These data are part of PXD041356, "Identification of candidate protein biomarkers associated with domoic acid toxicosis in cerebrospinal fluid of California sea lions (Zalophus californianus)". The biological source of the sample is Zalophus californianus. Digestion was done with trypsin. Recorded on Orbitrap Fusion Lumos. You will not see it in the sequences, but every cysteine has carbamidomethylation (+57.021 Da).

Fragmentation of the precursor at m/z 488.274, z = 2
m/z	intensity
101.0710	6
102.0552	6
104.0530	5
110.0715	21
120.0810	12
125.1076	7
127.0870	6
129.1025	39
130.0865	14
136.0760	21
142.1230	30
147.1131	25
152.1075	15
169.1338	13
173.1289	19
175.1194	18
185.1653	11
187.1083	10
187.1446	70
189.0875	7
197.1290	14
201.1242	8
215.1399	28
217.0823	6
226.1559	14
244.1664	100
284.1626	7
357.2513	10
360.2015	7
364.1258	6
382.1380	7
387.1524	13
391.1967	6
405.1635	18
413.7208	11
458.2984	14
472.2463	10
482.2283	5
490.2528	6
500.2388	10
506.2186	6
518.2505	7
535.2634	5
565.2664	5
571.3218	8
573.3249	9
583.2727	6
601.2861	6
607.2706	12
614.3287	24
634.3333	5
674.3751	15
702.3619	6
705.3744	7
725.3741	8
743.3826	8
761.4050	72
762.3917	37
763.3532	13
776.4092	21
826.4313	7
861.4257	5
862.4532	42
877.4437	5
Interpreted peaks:
- 129.1025: y1-H2O
- 130.0865: y1-NH3
- 147.1131: y1
- 187.1446: a2
- 189.0875: int(TS)
- 197.1290: b2-H2O
- 215.1399: b2
- 217.0823: int(TD)
- 226.1559: y2-H2O
- 244.1664: y2
- 284.1626: b3-H2O
- 357.2513: y3
- 405.1635: int(TSTD)
- 458.2984: y4
- 490.2528: a5
- 500.2388: b5-H2O
- 518.2505: b5
- 573.3249: y5
- 601.2861: b6-H2O
- 674.3751: y6
- 761.4050: y7
- 862.4532: y8
Assignment: LTSTDTLPK (prob. 99%)
Mods: none
Calculated monoisotopic mass: 974.5284 Da
Explained intensity: 54%
Source protein: Protein 4.1 (EPB41, A0A6P9FL08)
Protein positions: 568-576
Neutral mass: 974.533 Da
Residues the ladder does not order: none